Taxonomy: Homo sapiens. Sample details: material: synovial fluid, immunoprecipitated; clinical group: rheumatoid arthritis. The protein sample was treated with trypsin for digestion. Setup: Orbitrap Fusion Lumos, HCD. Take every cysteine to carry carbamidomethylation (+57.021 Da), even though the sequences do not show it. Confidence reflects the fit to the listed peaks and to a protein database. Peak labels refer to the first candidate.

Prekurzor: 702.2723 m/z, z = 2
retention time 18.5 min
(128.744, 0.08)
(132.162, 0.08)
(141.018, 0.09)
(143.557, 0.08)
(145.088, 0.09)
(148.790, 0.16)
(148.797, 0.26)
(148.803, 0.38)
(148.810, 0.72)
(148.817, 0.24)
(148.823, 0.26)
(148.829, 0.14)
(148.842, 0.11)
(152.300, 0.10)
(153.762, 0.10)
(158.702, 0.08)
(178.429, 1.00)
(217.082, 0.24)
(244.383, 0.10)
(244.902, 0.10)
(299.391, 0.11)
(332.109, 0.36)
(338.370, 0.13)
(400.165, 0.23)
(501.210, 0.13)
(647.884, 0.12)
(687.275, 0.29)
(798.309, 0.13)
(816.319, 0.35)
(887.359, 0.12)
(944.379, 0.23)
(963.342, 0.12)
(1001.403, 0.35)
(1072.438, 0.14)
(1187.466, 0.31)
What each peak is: 332.11: b3 | 1001.40: y10 | 816.32: y7 | 1187.47: y12 | 687.28: y6 | 217.08: b2 | 400.17: y3 | 944.38: y9 | 1072.44: y11 | 798.31: y7-H2O | 501.21: y4 | 887.36: y8
Interpretation: SEDAGGAEGETPHM[Oxidation] (prob. 95%)
PTMs: oxidation on M14
Theoretical neutral mass: 1402.5307 Da
Precursor mass error: -0.5 ppm
Matched intensity: 38%
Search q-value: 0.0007
Protein match: Proteoglycan 4 (PRG4, Q92954)
Position in protein: 1094-1107
Taxon: Homo sapiens
Measured neutral mass: 1402.530 Da
Specificity: one end was not made by the enzyme